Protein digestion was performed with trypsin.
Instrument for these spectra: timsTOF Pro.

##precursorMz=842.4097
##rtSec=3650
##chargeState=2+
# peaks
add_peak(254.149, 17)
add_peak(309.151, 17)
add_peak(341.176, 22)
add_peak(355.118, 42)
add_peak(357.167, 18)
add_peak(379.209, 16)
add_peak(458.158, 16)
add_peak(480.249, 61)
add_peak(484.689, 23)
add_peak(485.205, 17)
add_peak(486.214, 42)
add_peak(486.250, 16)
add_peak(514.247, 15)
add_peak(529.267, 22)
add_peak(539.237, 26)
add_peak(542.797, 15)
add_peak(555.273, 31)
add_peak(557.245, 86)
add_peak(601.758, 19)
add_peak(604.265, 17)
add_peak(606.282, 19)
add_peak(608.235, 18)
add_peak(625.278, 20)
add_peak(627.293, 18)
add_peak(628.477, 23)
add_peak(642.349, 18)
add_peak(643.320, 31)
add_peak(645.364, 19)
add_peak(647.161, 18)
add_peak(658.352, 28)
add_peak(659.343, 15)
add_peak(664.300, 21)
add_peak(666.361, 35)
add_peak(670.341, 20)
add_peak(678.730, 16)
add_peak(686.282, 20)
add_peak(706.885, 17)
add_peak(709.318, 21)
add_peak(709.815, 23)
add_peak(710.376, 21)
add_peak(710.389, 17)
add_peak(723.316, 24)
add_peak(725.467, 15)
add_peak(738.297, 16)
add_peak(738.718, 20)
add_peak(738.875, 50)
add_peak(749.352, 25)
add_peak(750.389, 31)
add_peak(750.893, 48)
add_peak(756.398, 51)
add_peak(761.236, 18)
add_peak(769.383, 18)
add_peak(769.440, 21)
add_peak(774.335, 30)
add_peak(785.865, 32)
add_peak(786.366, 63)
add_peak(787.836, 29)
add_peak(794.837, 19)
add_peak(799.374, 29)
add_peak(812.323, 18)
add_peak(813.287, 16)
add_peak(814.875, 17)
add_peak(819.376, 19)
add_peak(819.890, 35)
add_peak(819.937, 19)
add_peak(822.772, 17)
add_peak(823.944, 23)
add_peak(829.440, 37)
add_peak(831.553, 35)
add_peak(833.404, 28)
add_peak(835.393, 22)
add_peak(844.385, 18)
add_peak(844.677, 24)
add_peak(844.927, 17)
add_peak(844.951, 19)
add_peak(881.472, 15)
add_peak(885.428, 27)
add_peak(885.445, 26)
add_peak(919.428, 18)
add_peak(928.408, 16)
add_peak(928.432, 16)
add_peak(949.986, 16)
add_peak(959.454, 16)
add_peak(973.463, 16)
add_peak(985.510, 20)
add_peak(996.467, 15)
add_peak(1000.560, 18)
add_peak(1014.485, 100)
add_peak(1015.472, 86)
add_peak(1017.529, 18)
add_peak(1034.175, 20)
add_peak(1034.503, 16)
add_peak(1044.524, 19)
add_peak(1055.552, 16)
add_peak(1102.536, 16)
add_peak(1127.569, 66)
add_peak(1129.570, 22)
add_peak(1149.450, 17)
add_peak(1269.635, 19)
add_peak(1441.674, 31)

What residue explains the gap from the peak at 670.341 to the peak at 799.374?
Spacing 129.033 -> glutamate (E), residue mass 129.043.

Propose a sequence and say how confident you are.
- IEN(+0.98)GAAIEEIYTFGR, 95%

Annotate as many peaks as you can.
y3: 379.209
y4: 480.249
y5: 643.320
y6: 756.398
y7: 885.445
y8: 1014.485
y9: 1127.569
y11: 1269.635
y13: 1441.674
y14^2+: 785.865
b5: 486.214
b6: 557.245
b7: 670.341
b8: 799.374
b9: 928.432
y8-18: 996.467
y9-18^2+: 555.273
b6-18: 539.237
prec-18^2+: 833.404

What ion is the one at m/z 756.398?
The ion y6 accounts for m/z 756.398: the last 6 residues (IYTFGR), charge 1+.